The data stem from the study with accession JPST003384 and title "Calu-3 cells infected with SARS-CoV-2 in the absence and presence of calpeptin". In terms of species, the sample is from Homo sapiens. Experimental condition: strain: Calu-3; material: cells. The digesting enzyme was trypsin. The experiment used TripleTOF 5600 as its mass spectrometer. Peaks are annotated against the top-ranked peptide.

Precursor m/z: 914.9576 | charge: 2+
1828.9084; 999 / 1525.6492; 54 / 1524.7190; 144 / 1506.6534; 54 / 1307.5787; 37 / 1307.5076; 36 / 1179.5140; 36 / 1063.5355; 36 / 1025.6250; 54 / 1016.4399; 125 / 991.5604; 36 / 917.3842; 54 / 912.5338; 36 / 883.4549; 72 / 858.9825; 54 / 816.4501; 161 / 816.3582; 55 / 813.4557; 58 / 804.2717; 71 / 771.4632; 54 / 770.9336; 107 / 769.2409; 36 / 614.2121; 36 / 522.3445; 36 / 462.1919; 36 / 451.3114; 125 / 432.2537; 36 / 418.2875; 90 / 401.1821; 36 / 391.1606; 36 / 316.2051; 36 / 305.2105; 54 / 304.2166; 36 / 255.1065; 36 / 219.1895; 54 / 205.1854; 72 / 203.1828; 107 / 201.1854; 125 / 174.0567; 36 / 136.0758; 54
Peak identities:
* 451.3114 = y1
* 912.5338 = y5
* 1025.6250 = y6
* 174.0567 = b1
* 804.2717 = b6
* 917.3842 = b7
* 1016.4399 = b8
* 1179.5140 = b9
* 1307.5787 = b10
* 1828.9084 = p
* 136.0758 = imm(Y)
* 305.2105 = whole tag
Candidate: [Acetyl]-MDDREDLVYQAK[iTRAQ8plex] (0.99)
PTMs: acetylation on the N-terminus and an iTRAQ 8-plex tag on K12 | Monoisotopic mass: 1827.8980 Da | Precursor mass error: +1.5 ppm | Source protein: 14-3-3 protein epsilon (YWHAE, P62258) | Residues: 1-12 | Organism: Homo sapiens